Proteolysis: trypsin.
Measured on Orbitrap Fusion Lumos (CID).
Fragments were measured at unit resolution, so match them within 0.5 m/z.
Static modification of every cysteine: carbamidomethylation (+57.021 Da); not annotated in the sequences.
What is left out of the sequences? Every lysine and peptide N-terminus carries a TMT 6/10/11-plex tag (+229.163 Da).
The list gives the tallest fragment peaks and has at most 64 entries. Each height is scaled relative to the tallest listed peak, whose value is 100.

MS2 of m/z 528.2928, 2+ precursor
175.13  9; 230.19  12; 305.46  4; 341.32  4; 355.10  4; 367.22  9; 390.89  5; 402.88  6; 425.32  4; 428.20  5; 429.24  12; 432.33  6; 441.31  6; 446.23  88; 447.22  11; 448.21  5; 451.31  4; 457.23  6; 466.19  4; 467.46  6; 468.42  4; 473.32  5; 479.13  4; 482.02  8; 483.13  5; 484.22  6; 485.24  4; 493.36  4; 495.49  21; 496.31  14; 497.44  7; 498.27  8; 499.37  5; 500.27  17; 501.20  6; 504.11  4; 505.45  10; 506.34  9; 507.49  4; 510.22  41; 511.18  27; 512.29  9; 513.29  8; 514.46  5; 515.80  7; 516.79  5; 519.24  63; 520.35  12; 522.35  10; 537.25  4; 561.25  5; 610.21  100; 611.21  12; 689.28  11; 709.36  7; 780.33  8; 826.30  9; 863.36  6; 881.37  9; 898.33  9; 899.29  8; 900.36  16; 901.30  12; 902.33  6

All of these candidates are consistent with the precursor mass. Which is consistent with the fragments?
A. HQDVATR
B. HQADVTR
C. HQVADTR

A, sequence HQDVATR. Counting the matched b and y ions gives 13 for A, 10 for B and 9 for C.

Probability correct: 98%
Assignments: 610.21 -> b3 | 446.23 -> y4 | 519.24 -> prec-H2O++ | 429.24 -> y4-NH3 | 611.21 -> b3 iso1 | 689.28 -> y6 | 447.22 -> y4 iso1 | 367.22 -> b1 | 175.13 -> y1 | 881.37 -> b6 | 780.33 -> b5 | 709.36 -> b4 | 863.36 -> b6-H2O | 428.20 -> y4-H2O | 561.25 -> y5